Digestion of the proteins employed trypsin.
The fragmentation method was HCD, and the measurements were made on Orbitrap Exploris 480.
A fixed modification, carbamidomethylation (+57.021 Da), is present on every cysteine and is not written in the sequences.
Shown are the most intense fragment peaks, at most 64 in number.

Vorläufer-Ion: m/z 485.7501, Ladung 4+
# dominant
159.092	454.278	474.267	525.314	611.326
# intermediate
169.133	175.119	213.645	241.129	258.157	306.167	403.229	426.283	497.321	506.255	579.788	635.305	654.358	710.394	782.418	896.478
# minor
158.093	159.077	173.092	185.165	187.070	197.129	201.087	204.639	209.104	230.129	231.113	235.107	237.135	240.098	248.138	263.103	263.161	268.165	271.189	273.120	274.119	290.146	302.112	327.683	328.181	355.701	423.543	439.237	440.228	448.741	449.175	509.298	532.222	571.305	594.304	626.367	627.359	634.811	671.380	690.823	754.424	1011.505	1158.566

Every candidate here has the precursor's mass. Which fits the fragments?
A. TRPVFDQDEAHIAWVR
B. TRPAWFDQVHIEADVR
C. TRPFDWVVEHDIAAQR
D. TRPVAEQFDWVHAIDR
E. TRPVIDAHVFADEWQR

TRPVAEQFDWVHAIDR (D). Tally of matched b and y ions: 3 for A, 2 for B, 2 for C, 21 for D and 4 for E.

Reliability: very high, 99%
What each peak is: 611.33 [y5]; 525.31 [b5]; 159.09 [imm(W)]; 474.27 [y4]; 454.28 [b4]; 175.12 [y1]; 654.36 [b6]; 710.39 [y6]; 497.32 [a5]; 306.17 [y5^2+]; 241.13 [b2-17]; 258.16 [b2]; 426.28 [a4]; 169.13 [internal PV-28]; 635.31 [y10-17^2+]; 403.23 [y3]; 506.26 [y8^2+]; 896.48 [y7]; 579.79 [y9^2+]; 782.42 [b7]; 1011.51 [y8]; 626.37 [a6]; 448.74 [y7^2+]; 302.11 [internal DW]; 327.68 [b6^2+]; 355.70 [y6^2+]; 274.12 [internal DW-28]; 263.16 [b5^2+]; 201.09 [internal AE]; 290.15 [y2]; 634.81 [y10-18^2+]; 197.13 [internal PV]; 440.23 [y7-17^2+]; 173.09 [internal AE-28]; 237.14 [internal VH]; 594.30 [y5-17]; 209.10 [internal HA]; 1158.57 [y9]; 263.10 [internal FD]; 158.09 [y1-17]; 235.11 [internal FD-28]; 273.12 [y2-17]; 754.42 [a7]; 268.17 [internal PVA]